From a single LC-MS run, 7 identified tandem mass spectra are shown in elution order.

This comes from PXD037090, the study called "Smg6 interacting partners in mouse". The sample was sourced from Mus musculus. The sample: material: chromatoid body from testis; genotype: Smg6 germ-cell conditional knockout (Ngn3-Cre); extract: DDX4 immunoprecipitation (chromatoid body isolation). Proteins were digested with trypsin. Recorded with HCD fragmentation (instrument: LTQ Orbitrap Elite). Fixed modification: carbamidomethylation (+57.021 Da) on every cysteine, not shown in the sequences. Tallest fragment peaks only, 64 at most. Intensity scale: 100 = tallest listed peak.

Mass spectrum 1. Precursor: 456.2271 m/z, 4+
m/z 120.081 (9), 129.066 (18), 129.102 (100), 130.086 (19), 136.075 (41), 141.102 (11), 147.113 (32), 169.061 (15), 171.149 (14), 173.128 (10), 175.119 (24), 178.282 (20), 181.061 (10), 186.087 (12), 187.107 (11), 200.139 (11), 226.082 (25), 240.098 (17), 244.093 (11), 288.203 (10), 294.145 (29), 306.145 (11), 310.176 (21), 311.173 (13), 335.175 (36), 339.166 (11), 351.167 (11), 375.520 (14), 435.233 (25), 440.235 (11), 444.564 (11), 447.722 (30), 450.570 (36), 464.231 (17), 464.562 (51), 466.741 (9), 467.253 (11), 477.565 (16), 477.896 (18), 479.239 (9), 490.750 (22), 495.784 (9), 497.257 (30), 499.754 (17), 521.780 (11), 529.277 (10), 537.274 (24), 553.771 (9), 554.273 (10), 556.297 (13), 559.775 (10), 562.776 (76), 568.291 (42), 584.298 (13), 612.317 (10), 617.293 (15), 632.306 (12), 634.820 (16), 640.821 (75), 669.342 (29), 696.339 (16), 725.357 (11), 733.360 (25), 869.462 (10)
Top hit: ENLGQGVMVHRHEGMK
Certainty: 0.99
Could also be: nothing close
Modified residues: none
Elemental formula: C75H124N26O23S2
Bond coverage: 9 of 15
Neutral mass: 1820.879 Da
Order not shown by the fragments: E1-N2, G4-Q5, H10-E13, G14-M15
Fragment annotation:
m/z 120.081 (9) [?], 129.066 (18) [?], 129.102 (100) [y1-H2O], 130.086 (19) [y1-NH3], 136.075 (41) [?], 141.102 (11) [?], 147.113 (32) [y1], 169.061 (15) [?], 171.149 (14) [?], 173.128 (10) [?], 175.119 (24) [?], 178.282 (20) [?], 181.061 (10) [?], 186.087 (12) [?], 187.107 (11) [?], 200.139 (11) [?], 226.082 (25) [b2-H2O], 240.098 (17) [?], 244.093 (11) [b2], 288.203 (10) [?], 294.145 (29) [?], 306.145 (11) [?], 310.176 (21) [?], 311.173 (13) [?], 335.175 (36) [y3], 339.166 (11) [b3-H2O], 351.167 (11) [?], 375.520 (14) [y9+++], 435.233 (25) [?], 440.235 (11) [?], 444.564 (11) [?], 447.722 (30) [y7++], 450.570 (36) [?], 464.231 (17) [?], 464.562 (51) [?], 466.741 (9) [?], 467.253 (11) [?], 477.565 (16) [?], 477.896 (18) [?], 479.239 (9) [?], 490.750 (22) [?], 495.784 (9) [?], 497.257 (30) [y8++], 499.754 (17) [?], 521.780 (11) [?], 529.277 (10) [?], 537.274 (24) [?], 553.771 (9) [y9-H2O++], 554.273 (10) [y9-H2O++ isotope], 556.297 (13) [?], 559.775 (10) [?], 562.776 (76) [y9++], 568.291 (42) [?], 584.298 (13) [?], 612.317 (10) [y10++], 617.293 (15) [?], 632.306 (12) [y11-NH3++], 634.820 (16) [?], 640.821 (75) [y11++], 669.342 (29) [?], 696.339 (16) [y12-NH3++], 725.357 (11) [?], 733.360 (25) [y13++], 869.462 (10) [?]

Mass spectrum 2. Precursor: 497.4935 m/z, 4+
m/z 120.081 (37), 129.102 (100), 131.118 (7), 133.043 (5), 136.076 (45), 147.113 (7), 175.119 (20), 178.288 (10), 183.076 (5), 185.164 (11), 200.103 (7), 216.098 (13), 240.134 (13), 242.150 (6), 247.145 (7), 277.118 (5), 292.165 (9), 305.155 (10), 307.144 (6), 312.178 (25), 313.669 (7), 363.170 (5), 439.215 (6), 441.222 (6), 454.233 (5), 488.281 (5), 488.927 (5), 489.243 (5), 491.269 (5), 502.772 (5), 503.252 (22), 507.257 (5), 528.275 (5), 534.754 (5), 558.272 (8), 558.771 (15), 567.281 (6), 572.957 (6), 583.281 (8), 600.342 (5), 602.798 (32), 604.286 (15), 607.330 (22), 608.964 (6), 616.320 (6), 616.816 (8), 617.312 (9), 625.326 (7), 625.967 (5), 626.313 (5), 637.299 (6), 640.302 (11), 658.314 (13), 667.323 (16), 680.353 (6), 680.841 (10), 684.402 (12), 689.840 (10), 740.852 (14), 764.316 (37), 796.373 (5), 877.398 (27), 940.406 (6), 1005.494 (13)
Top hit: YKSQFEAQKICYEHR
Certainty: 0.98
Could also be: nothing close
Modified residues: only the fixed ones
Elemental formula: C88H131N25O26S
Bond coverage: 12 of 14
Neutral mass: 1985.945 Da
Order not shown by the fragments: Y1-K2, S3-Q4
Fragment annotation:
m/z 120.081 (37) [F immonium], 129.102 (100) [?], 131.118 (7) [?], 133.043 (5) [C(cam) immonium], 136.076 (45) [Y immonium], 147.113 (7) [?], 175.119 (20) [y1], 178.288 (10) [?], 183.076 (5) [?], 185.164 (11) [?], 200.103 (7) [AQ internal], 216.098 (13) [SQ internal], 240.134 (13) [?], 242.150 (6) [?], 247.145 (7) [?], 277.118 (5) [FE internal], 292.165 (9) [b2], 305.155 (10) [?], 307.144 (6) [?], 312.178 (25) [y2], 313.669 (7) [?], 363.170 (5) [SQF internal], 439.215 (6) [?], 441.222 (6) [y3], 454.233 (5) [?], 488.281 (5) [?], 488.927 (5) [?], 489.243 (5) [b4-H2O], 491.269 (5) [?], 502.772 (5) [?], 503.252 (22) [y7++], 507.257 (5) [b4], 528.275 (5) [?], 534.754 (5) [?], 558.272 (8) [y8-H2O++], 558.771 (15) [y8-NH3++], 567.281 (6) [y8++], 572.957 (6) [?], 583.281 (8) [?], 600.342 (5) [?], 602.798 (32) [y9++], 604.286 (15) [y4], 607.330 (22) [?], 608.964 (6) [?], 616.320 (6) [?], 616.816 (8) [?], 617.312 (9) [?], 625.326 (7) [?], 625.967 (5) [?], 626.313 (5) [?], 637.299 (6) [b5-NH3], 640.302 (11) [?], 658.314 (13) [y10-H2O++], 667.323 (16) [y10++], 680.353 (6) [?], 680.841 (10) [?], 684.402 (12) [?], 689.840 (10) [?], 740.852 (14) [y11++], 764.316 (37) [y5], 796.373 (5) [y12-NH3++], 877.398 (27) [y6], 940.406 (6) [?], 1005.494 (13) [y7]

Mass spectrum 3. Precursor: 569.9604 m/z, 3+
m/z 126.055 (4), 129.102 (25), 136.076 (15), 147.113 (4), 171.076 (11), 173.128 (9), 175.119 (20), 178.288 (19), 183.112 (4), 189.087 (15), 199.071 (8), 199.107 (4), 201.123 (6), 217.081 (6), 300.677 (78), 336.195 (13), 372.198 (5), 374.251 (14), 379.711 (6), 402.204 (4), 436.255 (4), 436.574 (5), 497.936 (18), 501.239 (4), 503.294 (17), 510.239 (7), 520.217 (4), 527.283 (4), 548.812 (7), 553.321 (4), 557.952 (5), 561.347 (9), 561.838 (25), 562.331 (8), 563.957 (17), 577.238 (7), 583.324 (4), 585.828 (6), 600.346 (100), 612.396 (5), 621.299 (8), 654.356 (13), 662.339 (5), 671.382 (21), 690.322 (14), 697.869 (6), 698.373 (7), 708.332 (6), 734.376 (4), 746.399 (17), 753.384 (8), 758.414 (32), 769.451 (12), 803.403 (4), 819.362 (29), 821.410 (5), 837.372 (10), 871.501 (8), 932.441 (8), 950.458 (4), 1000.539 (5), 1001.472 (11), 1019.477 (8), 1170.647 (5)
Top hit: ESPSHGLELSAPEKAR
Certainty: 0.99
Could also be: nothing close
Modified residues: none
Elemental formula: C72H118N22O26
Bond coverage: 12 of 15
Neutral mass: 1706.859 Da
Order not shown by the fragments: E1-S2, G6-L7, K14-A15
Fragment annotation:
m/z 126.055 (4) [?], 129.102 (25) [?], 136.076 (15) [?], 147.113 (4) [?], 171.076 (11) [?], 173.128 (9) [LS-CO internal], 175.119 (20) [y1], 178.288 (19) [?], 183.112 (4) [LS-H2O internal], 189.087 (15) [a2], 199.071 (8) [b2-H2O], 199.107 (4) [?], 201.123 (6) [LS internal], 217.081 (6) [b2], 300.677 (78) [y5++], 336.195 (13) [y6++], 372.198 (5) [?], 374.251 (14) [y3], 379.711 (6) [y7++], 402.204 (4) [?], 436.255 (4) [y8++], 436.574 (5) [?], 497.936 (18) [y14+++], 501.239 (4) [?], 503.294 (17) [y4], 510.239 (7) [b10-H2O++], 520.217 (4) [b5-H2O], 527.283 (4) [?], 548.812 (7) [?], 553.321 (4) [?], 557.952 (5) [?], 561.347 (9) [?], 561.838 (25) [?], 562.331 (8) [?], 563.957 (17) [parent-H2O+++], 577.238 (7) [b6-H2O], 583.324 (4) [y5-NH3], 585.828 (6) [y11++], 600.346 (100) [y5], 612.396 (5) [?], 621.299 (8) [PSHGLE internal], 654.356 (13) [y12++], 662.339 (5) [?], 671.382 (21) [y6], 690.322 (14) [b7-H2O], 697.869 (6) [y13++], 698.373 (7) [y13++ isotope], 708.332 (6) [b7], 734.376 (4) [?], 746.399 (17) [y14++], 753.384 (8) [?], 758.414 (32) [y7], 769.451 (12) [?], 803.403 (4) [?], 819.362 (29) [b8-H2O], 821.410 (5) [?], 837.372 (10) [b8], 871.501 (8) [y8], 932.441 (8) [b9-H2O], 950.458 (4) [b9], 1000.539 (5) [y9], 1001.472 (11) [?], 1019.477 (8) [b10-H2O], 1170.647 (5) [y11]

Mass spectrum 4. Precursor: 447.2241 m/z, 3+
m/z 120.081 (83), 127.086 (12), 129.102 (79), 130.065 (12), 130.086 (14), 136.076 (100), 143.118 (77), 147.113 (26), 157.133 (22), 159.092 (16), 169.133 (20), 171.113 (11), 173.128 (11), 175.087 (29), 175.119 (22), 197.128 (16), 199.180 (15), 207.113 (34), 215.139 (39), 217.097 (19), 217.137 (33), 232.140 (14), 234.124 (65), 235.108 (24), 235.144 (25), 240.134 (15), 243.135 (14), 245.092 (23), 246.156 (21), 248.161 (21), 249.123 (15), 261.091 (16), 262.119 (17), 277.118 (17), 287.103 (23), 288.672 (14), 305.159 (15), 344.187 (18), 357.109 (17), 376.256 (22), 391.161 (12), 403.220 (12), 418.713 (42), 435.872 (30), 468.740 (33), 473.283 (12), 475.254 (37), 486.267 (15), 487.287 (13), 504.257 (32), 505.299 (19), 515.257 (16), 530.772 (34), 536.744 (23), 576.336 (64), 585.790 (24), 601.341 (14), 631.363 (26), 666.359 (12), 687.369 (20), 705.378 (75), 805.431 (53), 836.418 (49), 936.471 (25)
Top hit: NFELMEAEKTK
Certainty: 0.99
Could also be: nothing close
Modified residues: none
Elemental formula: C58H94N14O20S
Bond coverage: 9 of 10
Neutral mass: 1338.650 Da
Order not shown by the fragments: N1-F2
Fragment annotation:
m/z 120.081 (83) [F immonium], 127.086 (12) [?], 129.102 (79) [y1-H2O], 130.065 (12) [?], 130.086 (14) [y1-NH3], 136.076 (100) [?], 143.118 (77) [?], 147.113 (26) [y1], 157.133 (22) [?], 159.092 (16) [?], 169.133 (20) [?], 171.113 (11) [?], 173.128 (11) [?], 175.087 (29) [?], 175.119 (22) [?], 197.128 (16) [?], 199.180 (15) [?], 207.113 (34) [?], 215.139 (39) [?], 217.097 (19) [?], 217.137 (33) [?], 232.140 (14) [?], 234.124 (65) [a2], 235.108 (24) [?], 235.144 (25) [?], 240.134 (15) [?], 243.135 (14) [?], 245.092 (23) [b2-NH3], 246.156 (21) [?], 248.161 (21) [y2], 249.123 (15) [?], 261.091 (16) [?], 262.119 (17) [b2], 277.118 (17) [?], 287.103 (23) [?], 288.672 (14) [y5++], 305.159 (15) [?], 344.187 (18) [y6-H2O++], 357.109 (17) [?], 376.256 (22) [y3], 391.161 (12) [b3], 403.220 (12) [?], 418.713 (42) [y7++], 435.872 (30) [?], 468.740 (33) [?], 473.283 (12) [?], 475.254 (37) [y8++], 486.267 (15) [?], 487.287 (13) [y4-H2O], 504.257 (32) [?], 505.299 (19) [y4], 515.257 (16) [?], 530.772 (34) [y9-H2O++], 536.744 (23) [?], 576.336 (64) [y5], 585.790 (24) [?], 601.341 (14) [?], 631.363 (26) [?], 666.359 (12) [?], 687.369 (20) [y6-H2O], 705.378 (75) [y6], 805.431 (53) [?], 836.418 (49) [y7], 936.471 (25) [?]

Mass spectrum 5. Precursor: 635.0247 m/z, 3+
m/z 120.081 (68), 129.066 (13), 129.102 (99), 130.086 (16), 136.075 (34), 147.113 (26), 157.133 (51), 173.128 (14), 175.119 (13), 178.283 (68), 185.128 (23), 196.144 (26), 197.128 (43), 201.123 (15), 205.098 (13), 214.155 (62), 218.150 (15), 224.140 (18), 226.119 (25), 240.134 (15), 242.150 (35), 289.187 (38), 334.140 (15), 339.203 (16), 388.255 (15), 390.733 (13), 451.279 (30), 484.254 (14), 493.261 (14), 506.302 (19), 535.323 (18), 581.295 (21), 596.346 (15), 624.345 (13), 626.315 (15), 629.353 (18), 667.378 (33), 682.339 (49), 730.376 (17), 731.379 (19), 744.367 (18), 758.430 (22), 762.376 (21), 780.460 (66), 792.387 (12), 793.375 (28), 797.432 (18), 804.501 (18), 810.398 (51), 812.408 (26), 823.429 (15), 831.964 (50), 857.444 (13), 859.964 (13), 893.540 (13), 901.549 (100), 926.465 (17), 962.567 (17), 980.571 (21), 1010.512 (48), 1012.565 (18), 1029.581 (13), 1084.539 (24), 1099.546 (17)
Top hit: ALEKPQLLSLQTYEAAK
Certainty: 0.99
Could also be: nothing close
Modified residues: none
Elemental formula: C86H143N21O27
Bond coverage: 11 of 16
Neutral mass: 1902.052 Da
Order not shown by the fragments: A1-L2, E3-Q6, Y13-E14
Fragment annotation:
m/z 120.081 (68) [?], 129.066 (13) [?], 129.102 (99) [y1-H2O], 130.086 (16) [y1-NH3], 136.075 (34) [Y immonium], 147.113 (26) [y1], 157.133 (51) [a2], 173.128 (14) [?], 175.119 (13) [?], 178.283 (68) [?], 185.128 (23) [b2], 196.144 (26) [?], 197.128 (43) [?], 201.123 (15) [y2-NH3], 205.098 (13) [?], 214.155 (62) [?], 218.150 (15) [y2], 224.140 (18) [?], 226.119 (25) [?], 240.134 (15) [?], 242.150 (35) [?], 289.187 (38) [y3], 334.140 (15) [?], 339.203 (16) [PQL internal], 388.255 (15) [?], 390.733 (13) [b7++], 451.279 (30) [?], 484.254 (14) [?], 493.261 (14) [?], 506.302 (19) [?], 535.323 (18) [?], 581.295 (21) [y5], 596.346 (15) [?], 624.345 (13) [?], 626.315 (15) [?], 629.353 (18) [parent-NH3+++], 667.378 (33) [b6], 682.339 (49) [y6], 730.376 (17) [?], 731.379 (19) [?], 744.367 (18) [?], 758.430 (22) [?], 762.376 (21) [?], 780.460 (66) [b7], 792.387 (12) [y7-H2O], 793.375 (28) [y7-NH3], 797.432 (18) [?], 804.501 (18) [?], 810.398 (51) [y7], 812.408 (26) [?], 823.429 (15) [?], 831.964 (50) [?], 857.444 (13) [?], 859.964 (13) [y15++], 893.540 (13) [b8], 901.549 (100) [?], 926.465 (17) [?], 962.567 (17) [b9-H2O], 980.571 (21) [b9], 1010.512 (48) [y9], 1012.565 (18) [?], 1029.581 (13) [?], 1084.539 (24) [?], 1099.546 (17) [?]

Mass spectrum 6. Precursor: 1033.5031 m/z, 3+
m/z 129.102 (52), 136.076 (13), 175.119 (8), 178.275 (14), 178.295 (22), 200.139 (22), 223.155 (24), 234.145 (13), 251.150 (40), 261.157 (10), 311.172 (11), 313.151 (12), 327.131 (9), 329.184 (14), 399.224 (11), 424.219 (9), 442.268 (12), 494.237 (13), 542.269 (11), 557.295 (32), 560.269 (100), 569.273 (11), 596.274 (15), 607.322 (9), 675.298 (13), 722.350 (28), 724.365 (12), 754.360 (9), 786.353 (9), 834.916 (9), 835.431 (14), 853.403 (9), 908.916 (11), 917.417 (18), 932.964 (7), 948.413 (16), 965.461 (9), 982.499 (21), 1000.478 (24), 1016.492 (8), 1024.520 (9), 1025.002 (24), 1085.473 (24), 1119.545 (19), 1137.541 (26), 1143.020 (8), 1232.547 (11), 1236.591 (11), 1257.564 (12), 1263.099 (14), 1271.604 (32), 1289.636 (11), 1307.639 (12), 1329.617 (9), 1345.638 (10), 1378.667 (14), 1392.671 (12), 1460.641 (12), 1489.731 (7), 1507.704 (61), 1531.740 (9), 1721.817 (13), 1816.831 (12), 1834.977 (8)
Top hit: AKELDPTNMTYITNQAAVHFEKGDYNK
Certainty: 0.99
Could also be: nothing close
Modified residues: none
Elemental formula: C136H208N36O45S
Bond coverage: 15 of 26
Neutral mass: 3097.487 Da
Order not shown by the fragments: A1-K2, P6-M9, T10-I12, T13-Q15, H19-F20, G23-D24, N26-K27
Fragment annotation:
m/z 129.102 (52) [y1-H2O], 136.076 (13) [Y immonium], 175.119 (8) [?], 178.275 (14) [?], 178.295 (22) [?], 200.139 (22) [b2], 223.155 (24) [?], 234.145 (13) [?], 251.150 (40) [?], 261.157 (10) [y2], 311.172 (11) [b3-H2O], 313.151 (12) [PTN internal], 327.131 (9) [?], 329.184 (14) [b3], 399.224 (11) [?], 424.219 (9) [y3], 442.268 (12) [b4], 494.237 (13) [?], 542.269 (11) [b10-H2O++], 557.295 (32) [b5], 560.269 (100) [y9-H2O++], 569.273 (11) [y9++], 596.274 (15) [y5], 607.322 (9) [?], 675.298 (13) [?], 722.350 (28) [?], 724.365 (12) [y6], 754.360 (9) [?], 786.353 (9) [?], 834.916 (9) [?], 835.431 (14) [?], 853.403 (9) [y7], 908.916 (11) [?], 917.417 (18) [?], 932.964 (7) [?], 948.413 (16) [?], 965.461 (9) [?], 982.499 (21) [?], 1000.478 (24) [b9], 1016.492 (8) [?], 1024.520 (9) [?], 1025.002 (24) [?], 1085.473 (24) [?], 1119.545 (19) [?], 1137.541 (26) [y9], 1143.020 (8) [?], 1232.547 (11) [?], 1236.591 (11) [y10], 1257.564 (12) [?], 1263.099 (14) [y22-NH3++], 1271.604 (32) [y22++], 1289.636 (11) [y11-H2O], 1307.639 (12) [y11], 1329.617 (9) [b24-NH3++], 1345.638 (10) [?], 1378.667 (14) [y12], 1392.671 (12) [?], 1460.641 (12) [?], 1489.731 (7) [y13-NH3], 1507.704 (61) [?], 1531.740 (9) [?], 1721.817 (13) [y15], 1816.831 (12) [?], 1834.977 (8) [?]
Likely interfering peptide: HLNEIDLFHCIDPNDSK, charge 2, m/z 1033.99; its peaks: y2 234.145, b2 251.150, b4 494.237, b5 607.322, y6 675.298, b6 722.350, b7 835.431, y8 948.413, b8 982.499, y9 1085.473, b11 1392.671, y12 1460.641, b12 1507.704

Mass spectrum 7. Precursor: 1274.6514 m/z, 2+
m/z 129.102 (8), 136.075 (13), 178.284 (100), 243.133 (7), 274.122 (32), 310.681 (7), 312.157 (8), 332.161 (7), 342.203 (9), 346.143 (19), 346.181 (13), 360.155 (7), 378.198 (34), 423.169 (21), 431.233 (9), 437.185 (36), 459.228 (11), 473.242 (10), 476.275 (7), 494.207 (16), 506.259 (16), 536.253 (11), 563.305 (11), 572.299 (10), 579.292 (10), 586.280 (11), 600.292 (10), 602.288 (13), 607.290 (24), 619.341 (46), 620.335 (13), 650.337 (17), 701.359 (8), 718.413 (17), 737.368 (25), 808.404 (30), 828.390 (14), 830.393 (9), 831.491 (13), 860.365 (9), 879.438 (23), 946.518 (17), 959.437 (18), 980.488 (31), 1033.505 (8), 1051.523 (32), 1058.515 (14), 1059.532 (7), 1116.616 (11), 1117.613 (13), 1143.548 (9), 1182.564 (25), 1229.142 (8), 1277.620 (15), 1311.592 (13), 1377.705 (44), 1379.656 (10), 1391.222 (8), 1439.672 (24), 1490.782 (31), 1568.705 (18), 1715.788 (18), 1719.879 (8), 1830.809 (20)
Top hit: VMDILEEEVLTCAVDLVLQSSGK
Certainty: 0.99
Could also be: nothing close
Modified residues: only the fixed ones
Elemental formula: C109H186N26O39S2
Bond coverage: 14 of 22
Neutral mass: 2547.288 Da
Order not shown by the fragments: V1-D3, L5-E6, T11-C12, A13-V14, S20-K23
Fragment annotation:
m/z 129.102 (8) [y1-H2O], 136.075 (13) [?], 178.284 (100) [?], 243.133 (7) [?], 274.122 (32) [?], 310.681 (7) [?], 312.157 (8) [?], 332.161 (7) [?], 342.203 (9) [DIL internal], 346.143 (19) [b3], 346.181 (13) [?], 360.155 (7) [?], 378.198 (34) [y4], 423.169 (21) [?], 431.233 (9) [a4], 437.185 (36) [?], 459.228 (11) [b4], 473.242 (10) [MDIL internal], 476.275 (7) [?], 494.207 (16) [?], 506.259 (16) [y5], 536.253 (11) [?], 563.305 (11) [?], 572.299 (10) [?], 579.292 (10) [?], 586.280 (11) [?], 600.292 (10) [?], 602.288 (13) [?], 607.290 (24) [?], 619.341 (46) [y6], 620.335 (13) [?], 650.337 (17) [?], 701.359 (8) [b6], 718.413 (17) [y7], 737.368 (25) [?], 808.404 (30) [?], 828.390 (14) [?], 830.393 (9) [b7], 831.491 (13) [y8], 860.365 (9) [?], 879.438 (23) [?], 946.518 (17) [y9], 959.437 (18) [b8], 980.488 (31) [y18-NH3++], 1033.505 (8) [?], 1051.523 (32) [?], 1058.515 (14) [b9], 1059.532 (7) [?], 1116.616 (11) [y11], 1117.613 (13) [y11 isotope], 1143.548 (9) [?], 1182.564 (25) [?], 1229.142 (8) [?], 1277.620 (15) [?], 1311.592 (13) [?], 1377.705 (44) [y13], 1379.656 (10) [?], 1391.222 (8) [?], 1439.672 (24) [?], 1490.782 (31) [y14], 1568.705 (18) [?], 1715.788 (18) [?], 1719.879 (8) [?], 1830.809 (20) [?]
Likely interfering peptide: LCYVALDFEQEMATAASSSSLEK, charge 2, m/z 1275.59; its peaks: b2 274.122, b3 437.185, b4 536.253, y5 563.305, b5 607.290, y6 650.337, y7 737.368, y8 808.404, y9 879.438, y11 1051.523, y12 1182.564, y14 1439.672, y15 1568.705, y16 1715.788, y17 1830.809